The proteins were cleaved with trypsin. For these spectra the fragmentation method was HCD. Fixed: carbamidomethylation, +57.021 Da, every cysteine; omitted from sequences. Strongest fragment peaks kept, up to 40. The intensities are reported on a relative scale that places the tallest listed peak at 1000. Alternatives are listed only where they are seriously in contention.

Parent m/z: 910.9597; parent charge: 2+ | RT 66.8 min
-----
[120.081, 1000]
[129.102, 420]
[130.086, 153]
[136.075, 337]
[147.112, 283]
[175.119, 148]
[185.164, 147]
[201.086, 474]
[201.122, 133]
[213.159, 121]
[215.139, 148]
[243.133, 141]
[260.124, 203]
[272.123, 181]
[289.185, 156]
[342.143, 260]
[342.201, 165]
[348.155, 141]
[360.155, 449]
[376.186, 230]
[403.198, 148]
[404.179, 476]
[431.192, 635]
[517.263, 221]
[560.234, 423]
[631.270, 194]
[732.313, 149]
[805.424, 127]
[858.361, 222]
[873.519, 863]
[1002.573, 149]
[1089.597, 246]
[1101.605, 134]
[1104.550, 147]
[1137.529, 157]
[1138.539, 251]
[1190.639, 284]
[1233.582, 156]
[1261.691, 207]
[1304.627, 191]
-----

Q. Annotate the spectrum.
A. 120.081 F immonium; 873.519 y9; 431.192 b4; 201.086 int AE; 360.155 b3; 560.234 b5; 129.102 y1-H2O; 1190.639 y12; 147.112 y1; 342.143 b3-H2O; 1089.597 y11; 260.124 int ATS; 631.270 b6; 272.123 int AEA; 289.185 y3; 130.086 y1-NH3; 732.313 b7; 403.198 a4; 348.155 int FAE; 201.122 y2-NH3

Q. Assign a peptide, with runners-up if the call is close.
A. [Gln->pyro-Glu]-QTFAEATSEPGLAFVAAK, 99%

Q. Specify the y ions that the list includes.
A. y1, y3, y9, y11 and y12.

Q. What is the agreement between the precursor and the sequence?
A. Calculated m/z 910.9569 implies an error of +3.1 ppm.

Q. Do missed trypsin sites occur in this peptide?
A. No missed sites.